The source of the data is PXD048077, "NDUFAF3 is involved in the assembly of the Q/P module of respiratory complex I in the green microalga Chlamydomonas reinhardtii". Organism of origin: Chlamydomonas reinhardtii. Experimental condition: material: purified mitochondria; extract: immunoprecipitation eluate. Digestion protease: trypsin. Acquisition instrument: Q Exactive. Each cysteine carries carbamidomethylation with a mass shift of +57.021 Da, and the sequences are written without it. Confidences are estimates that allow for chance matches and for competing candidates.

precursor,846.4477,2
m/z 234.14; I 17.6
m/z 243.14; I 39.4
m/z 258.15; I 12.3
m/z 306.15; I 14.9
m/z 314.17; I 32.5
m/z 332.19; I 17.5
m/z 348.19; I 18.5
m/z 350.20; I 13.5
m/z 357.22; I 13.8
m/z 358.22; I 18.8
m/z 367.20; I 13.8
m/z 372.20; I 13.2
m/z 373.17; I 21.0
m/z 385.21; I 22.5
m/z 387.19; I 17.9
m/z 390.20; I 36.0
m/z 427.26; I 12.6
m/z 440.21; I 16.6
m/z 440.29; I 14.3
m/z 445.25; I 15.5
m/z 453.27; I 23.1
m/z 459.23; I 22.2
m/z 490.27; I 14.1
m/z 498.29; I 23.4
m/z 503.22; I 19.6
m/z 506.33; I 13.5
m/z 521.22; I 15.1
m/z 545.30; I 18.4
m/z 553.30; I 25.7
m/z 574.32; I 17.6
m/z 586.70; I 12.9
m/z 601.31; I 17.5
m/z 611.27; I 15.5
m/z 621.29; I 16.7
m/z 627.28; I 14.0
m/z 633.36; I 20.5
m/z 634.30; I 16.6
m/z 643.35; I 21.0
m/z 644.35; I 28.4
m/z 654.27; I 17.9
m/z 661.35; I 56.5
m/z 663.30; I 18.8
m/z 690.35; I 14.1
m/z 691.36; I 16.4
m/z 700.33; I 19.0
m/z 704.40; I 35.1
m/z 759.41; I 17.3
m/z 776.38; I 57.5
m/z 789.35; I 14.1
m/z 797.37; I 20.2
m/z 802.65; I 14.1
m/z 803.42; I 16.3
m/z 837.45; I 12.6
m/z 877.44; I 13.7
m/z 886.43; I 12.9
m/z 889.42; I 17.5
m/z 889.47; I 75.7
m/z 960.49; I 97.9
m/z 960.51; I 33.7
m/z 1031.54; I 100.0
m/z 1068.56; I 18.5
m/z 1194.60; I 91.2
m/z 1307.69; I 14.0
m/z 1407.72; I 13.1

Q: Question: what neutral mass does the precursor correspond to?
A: In daltons, 1690.881, from (m/z − 1.00728) × 2.

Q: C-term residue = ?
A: That is lysine (K).

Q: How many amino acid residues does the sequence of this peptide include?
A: 16 residues long.

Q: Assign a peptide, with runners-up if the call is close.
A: AALELYAALDSALDQK - 99%

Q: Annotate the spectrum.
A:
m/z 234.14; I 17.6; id unassigned
m/z 243.14; I 39.4; id unassigned
m/z 258.15; I 12.3; id y2-NH3
m/z 306.15; I 14.9; id unassigned
m/z 314.17; I 32.5; id int. ALE
m/z 332.19; I 17.5; id unassigned
m/z 348.19; I 18.5; id unassigned
m/z 350.20; I 13.5; id unassigned
m/z 357.22; I 13.8; id a4
m/z 358.22; I 18.8; id unassigned
m/z 367.20; I 13.8; id b4-H2O
m/z 372.20; I 13.2; id unassigned
m/z 373.17; I 21.0; id y3-NH3
m/z 385.21; I 22.5; id b4
m/z 387.19; I 17.9; id int. ALDS
m/z 390.20; I 36.0; id y3
m/z 427.26; I 12.6; id int. ALEL
m/z 440.21; I 16.6; id unassigned
m/z 440.29; I 14.3; id unassigned
m/z 445.25; I 15.5; id unassigned
m/z 453.27; I 23.1; id unassigned
m/z 459.23; I 22.2; id unassigned
m/z 490.27; I 14.1; id unassigned
m/z 498.29; I 23.4; id b5
m/z 503.22; I 19.6; id unassigned
m/z 506.33; I 13.5; id unassigned
m/z 521.22; I 15.1; id unassigned
m/z 545.30; I 18.4; id unassigned
m/z 553.30; I 25.7; id unassigned
m/z 574.32; I 17.6; id y5
m/z 586.70; I 12.9; id unassigned
m/z 601.31; I 17.5; id unassigned
m/z 611.27; I 15.5; id unassigned
m/z 621.29; I 16.7; id unassigned
m/z 627.28; I 14.0; id unassigned
m/z 633.36; I 20.5; id a6
m/z 634.30; I 16.6; id unassigned
m/z 643.35; I 21.0; id b6-H2O
m/z 644.35; I 28.4; id unassigned
m/z 654.27; I 17.9; id unassigned
m/z 661.35; I 56.5; id b6
m/z 663.30; I 18.8; id unassigned
m/z 690.35; I 14.1; id unassigned
m/z 691.36; I 16.4; id unassigned
m/z 700.33; I 19.0; id unassigned
m/z 704.40; I 35.1; id unassigned
m/z 759.41; I 17.3; id unassigned
m/z 776.38; I 57.5; id y7
m/z 789.35; I 14.1; id unassigned
m/z 797.37; I 20.2; id unassigned
m/z 802.65; I 14.1; id unassigned
m/z 803.42; I 16.3; id b8
m/z 837.45; I 12.6; id prec-H2O++
m/z 877.44; I 13.7; id unassigned
m/z 886.43; I 12.9; id unassigned
m/z 889.42; I 17.5; id unassigned
m/z 889.47; I 75.7; id y8
m/z 960.49; I 97.9; id y9
m/z 960.51; I 33.7; id unassigned
m/z 1031.54; I 100.0; id b10
m/z 1068.56; I 18.5; id unassigned
m/z 1194.60; I 91.2; id y11
m/z 1307.69; I 14.0; id y12
m/z 1407.72; I 13.1; id unassigned

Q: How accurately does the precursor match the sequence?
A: Computed m/z 846.4462, giving +1.8 ppm error.

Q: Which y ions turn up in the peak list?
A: y3, y5, y7, y8, y9, y11 and y12.

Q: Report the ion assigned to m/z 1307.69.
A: The ion y12 gives the peak at m/z 1307.69; it corresponds to the last 12 residues (LYAALDSALDQK), charge 1+.

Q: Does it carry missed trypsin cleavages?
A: None present.